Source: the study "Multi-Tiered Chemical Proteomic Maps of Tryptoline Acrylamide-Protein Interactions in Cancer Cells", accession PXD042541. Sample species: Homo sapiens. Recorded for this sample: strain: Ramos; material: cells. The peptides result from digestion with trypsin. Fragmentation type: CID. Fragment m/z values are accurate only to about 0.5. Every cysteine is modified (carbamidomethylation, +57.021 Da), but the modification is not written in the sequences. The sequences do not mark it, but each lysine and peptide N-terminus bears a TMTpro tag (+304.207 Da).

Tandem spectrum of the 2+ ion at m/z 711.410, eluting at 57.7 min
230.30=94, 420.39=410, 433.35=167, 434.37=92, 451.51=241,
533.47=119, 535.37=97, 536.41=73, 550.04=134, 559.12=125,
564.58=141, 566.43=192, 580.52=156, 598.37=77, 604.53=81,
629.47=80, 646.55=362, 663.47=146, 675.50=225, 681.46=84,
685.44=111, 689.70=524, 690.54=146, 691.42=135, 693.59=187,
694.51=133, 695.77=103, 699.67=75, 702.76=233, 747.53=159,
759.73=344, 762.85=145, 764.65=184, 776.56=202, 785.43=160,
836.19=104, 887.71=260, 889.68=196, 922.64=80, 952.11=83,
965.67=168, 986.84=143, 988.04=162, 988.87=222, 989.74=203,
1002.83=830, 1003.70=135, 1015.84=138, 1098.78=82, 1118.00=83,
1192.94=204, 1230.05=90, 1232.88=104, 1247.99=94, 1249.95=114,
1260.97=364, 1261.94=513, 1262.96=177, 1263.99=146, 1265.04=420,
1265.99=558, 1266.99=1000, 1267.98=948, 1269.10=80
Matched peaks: [(535.37, "y4"), (663.47, "y5 +Q"), (776.56, "y6 +I"), (889.68, "y7 +L"), (1002.83, "y8 +L"), (420.39, "b1 +D"), (533.47, "b2 +L"), (646.55, "b3 +L"), (759.73, "b4 +I"), (887.71, "b5 +Q"), (1015.84, "b6 +Q"), (1247.99, "b8 +TM"), (1098.78, "b7-H2O"), (702.76, "precursor-H2O^2+"), (1003.70, "y8 iso1")]
Leading candidate: DLLIQQTMR, 99%
Chemical formula: C55[13C]7H109N15[15N]2O18S
Calculated monoisotopic mass: 1420.8033 Da
Protein's organism: Homo sapiens
Order not shown by the fragments: T7-M8